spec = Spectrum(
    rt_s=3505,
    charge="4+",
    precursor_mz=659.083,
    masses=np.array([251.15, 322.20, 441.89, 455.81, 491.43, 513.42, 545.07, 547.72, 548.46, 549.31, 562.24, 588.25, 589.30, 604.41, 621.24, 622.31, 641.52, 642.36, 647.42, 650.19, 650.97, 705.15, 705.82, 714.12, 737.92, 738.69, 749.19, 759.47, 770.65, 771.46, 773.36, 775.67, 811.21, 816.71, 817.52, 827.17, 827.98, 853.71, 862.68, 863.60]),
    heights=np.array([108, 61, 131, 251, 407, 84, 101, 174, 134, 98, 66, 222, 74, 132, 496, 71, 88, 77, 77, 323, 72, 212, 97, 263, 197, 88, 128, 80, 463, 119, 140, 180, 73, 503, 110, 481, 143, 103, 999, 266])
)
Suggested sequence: SVSDRDIHAIIQGSEHEHQALYK
Conf.: 99%
Elemental formula: C113H177N35O38 | Share of listed intensity explained: 68% | Neutral mass: 2632.303 Da | Order not shown by the fragments: S1-V2, S3-D4, D6-I7, I11-Q12, G13-E15, H16-E17, H18-A20, Y22-K23
Interpreted peaks:
455.81,b8++
491.43,b9++
513.42,y8++
545.07,b5
547.72,b10++
604.41,b11++ or y5-H2O
621.24,y16+++ or y10++
650.19,y11++
714.12,y12++ or b19+++
737.92,b20+++
749.19,y19+++
759.47,y6
770.65,y13++
773.36,b7
775.67,b21+++
816.71,y21+++
827.17,y14++
862.68,y15++

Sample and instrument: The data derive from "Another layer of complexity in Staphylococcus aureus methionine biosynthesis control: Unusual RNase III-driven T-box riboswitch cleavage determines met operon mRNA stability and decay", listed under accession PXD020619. This one is from Staphylococcus aureus subsp. aureus str. Newman. Recorded for this sample: strain: Newman; material: cells; medium: chemically defined medium without methionine; treatment: methionine addition after methionine deprivation; dose: 10 mM methionine; time: 240 min after methionine addition; method: Orbitrap Elite, label-free. Protease: trypsin. Fragmentation by CID. Fragment masses are of low resolution, good to about 0.5 m/z.